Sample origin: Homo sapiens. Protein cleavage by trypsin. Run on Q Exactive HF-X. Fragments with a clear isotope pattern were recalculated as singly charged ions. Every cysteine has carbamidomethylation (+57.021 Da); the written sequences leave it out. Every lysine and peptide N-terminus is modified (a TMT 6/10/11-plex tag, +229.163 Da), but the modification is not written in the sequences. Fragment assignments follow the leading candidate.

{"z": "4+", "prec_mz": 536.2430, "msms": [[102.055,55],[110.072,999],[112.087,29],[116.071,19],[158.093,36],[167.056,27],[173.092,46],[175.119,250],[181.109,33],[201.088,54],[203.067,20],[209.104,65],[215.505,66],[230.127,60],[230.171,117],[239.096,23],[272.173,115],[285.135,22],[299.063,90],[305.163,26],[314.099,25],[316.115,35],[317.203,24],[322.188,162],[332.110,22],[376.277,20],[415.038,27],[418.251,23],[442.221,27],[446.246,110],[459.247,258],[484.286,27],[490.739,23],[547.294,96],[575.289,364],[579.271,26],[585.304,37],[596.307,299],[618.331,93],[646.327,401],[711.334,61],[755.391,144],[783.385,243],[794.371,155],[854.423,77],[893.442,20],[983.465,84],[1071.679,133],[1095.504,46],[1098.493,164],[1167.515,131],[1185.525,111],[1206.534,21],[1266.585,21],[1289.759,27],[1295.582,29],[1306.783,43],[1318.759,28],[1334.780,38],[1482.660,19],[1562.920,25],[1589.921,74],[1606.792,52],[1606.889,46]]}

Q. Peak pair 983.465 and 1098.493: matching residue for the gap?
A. Peak-to-peak difference 115.028; matches aspartate (D), residue mass 115.027.

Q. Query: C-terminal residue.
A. Arginine, symbol R.

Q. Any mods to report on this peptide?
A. Yes. Reportable: oxidation on M11.

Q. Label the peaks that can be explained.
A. 110.07 (imm. H), 646.33 (b4), 575.29 (b3), 596.31 (y4), 459.25 (y3), 175.12 (y1), 783.39 (b5), 1098.49 (b8), 322.19 (y2), 794.37 (y6-CH4SO), 755.39 (a5), 1167.52 (b9-H2O), 230.17 (intact tag), 1185.53 (b9), 446.25 (b2), 547.29 (a3), 618.33 (a4), 983.47 (b7), 854.42 (b6), 209.10 (internal-AH), 711.33 (y5), 230.13 (y3(2+)), 102.06 (imm. E), 201.09 (internal-EA), 173.09 (internal-EA-CO), 1095.50 (y9-CH4SO), 158.09 (y1-NH3), 316.12 (internal-AED), 181.11 (internal-AH-CO), 1295.58 (y11-CH4SO), 112.09 (imm. R-NH3), 442.22 (y3-NH3), 305.16 (y2-NH3), 314.10 (internal-EDS-H2O), 317.20 (b1), 418.25 (a2), 332.11 (internal-EDS), 285.14 (internal-HF), 1266.59 (b10-H2O), 203.07 (internal-DS), 893.44 (y7-CH4SO), 1482.66 (b12-CH4SO)

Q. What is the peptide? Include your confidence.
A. SEEAHAEDSVM(ox)DHHFR (near certain)

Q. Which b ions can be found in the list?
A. b1, b2, b3, b4, b5, b6, b7, b8 and b9.

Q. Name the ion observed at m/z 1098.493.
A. m/z 1098.493: b8, the first 8 residues (SEEAHAED), charge 1+.

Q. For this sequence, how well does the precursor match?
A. The calculated value is m/z 536.2432, and the resulting error is -0.3 ppm.

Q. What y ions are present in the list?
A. y1, y2, y3, y4 and y5.